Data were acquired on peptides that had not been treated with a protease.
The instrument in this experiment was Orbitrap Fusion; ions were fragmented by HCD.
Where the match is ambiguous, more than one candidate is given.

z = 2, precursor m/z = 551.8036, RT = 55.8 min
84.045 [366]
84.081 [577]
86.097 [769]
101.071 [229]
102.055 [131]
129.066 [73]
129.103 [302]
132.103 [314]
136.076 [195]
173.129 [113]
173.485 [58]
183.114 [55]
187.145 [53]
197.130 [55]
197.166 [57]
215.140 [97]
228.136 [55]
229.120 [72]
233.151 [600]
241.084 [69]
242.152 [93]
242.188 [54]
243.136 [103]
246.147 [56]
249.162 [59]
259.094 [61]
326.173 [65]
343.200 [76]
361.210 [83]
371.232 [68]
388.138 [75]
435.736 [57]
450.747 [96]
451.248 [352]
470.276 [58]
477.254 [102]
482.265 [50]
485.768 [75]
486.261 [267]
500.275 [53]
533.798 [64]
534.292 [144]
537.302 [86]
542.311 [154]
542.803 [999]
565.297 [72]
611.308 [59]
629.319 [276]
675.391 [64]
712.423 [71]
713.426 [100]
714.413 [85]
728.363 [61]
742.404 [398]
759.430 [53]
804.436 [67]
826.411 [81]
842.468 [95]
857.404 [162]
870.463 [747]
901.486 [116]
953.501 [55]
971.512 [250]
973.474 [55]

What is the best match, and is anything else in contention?
KLEEEIQTL, probability 99%

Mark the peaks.
84.045	Imm-E-H2O
84.081	Imm-K-NH3
86.097	Imm-L/I
101.071	Imm-Q
102.055	Imm-E
132.103	y1
215.140	y2-H2O
233.151	y2
241.084	int(EE-H2O)
242.152	int(IQ)
242.188	b2
243.136	int(LE)
259.094	int(EE)
343.200	y3-H2O
361.210	y3
371.232	b3
388.138	int(EEE)
435.736	b7++
477.254	b8-H2O++
482.265	b4-H2O
486.261	b8++
500.275	b4
542.803	prec-H2O++
611.308	b5-H2O
629.319	b5
714.413	a6
742.404	b6
842.468	a7
870.463	b7
953.501	b8-H2O
971.512	b8

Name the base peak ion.
The signal at m/z 542.803 corresponds to prec-H2O++, namely the whole peptide after loss of water.